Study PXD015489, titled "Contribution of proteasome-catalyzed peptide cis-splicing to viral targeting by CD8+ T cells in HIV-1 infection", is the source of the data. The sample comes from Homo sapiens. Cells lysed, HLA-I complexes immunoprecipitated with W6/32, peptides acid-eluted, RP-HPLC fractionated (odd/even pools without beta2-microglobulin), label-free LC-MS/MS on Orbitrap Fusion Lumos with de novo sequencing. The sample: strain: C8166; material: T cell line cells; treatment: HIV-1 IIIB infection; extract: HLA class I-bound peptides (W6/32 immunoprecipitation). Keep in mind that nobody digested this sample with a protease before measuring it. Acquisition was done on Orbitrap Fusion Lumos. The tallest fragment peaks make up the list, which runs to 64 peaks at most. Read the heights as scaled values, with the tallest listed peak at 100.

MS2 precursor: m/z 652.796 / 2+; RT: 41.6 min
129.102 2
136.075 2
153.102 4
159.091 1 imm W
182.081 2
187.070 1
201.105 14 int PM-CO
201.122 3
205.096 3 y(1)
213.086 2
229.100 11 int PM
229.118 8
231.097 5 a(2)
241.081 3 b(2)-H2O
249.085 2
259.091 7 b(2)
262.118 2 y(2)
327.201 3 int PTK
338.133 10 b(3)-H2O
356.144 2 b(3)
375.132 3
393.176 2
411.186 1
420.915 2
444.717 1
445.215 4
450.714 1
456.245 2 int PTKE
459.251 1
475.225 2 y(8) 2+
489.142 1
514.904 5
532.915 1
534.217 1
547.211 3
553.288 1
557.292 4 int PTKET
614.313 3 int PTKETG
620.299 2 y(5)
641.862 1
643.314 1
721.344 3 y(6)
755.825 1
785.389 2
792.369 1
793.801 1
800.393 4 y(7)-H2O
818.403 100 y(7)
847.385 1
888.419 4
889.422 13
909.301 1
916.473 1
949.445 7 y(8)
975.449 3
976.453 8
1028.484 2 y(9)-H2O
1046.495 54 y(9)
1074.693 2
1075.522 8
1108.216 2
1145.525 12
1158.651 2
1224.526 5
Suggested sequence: EEPMPTKETGW
Chance of being right: 99%
Modified residues: none
Calculated mass: 1303.5755 Da
Matched intensity: 66%
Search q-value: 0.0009
Protein: Serine/threonine-protein phosphatase 6 regulatory subunit 3 (PPP6R3, Q5H9R7)
Position in protein: 710-720
Organism: Homo sapiens
Neutral mass: 1303.577 Da
Residues the ladder does not order: K7-T9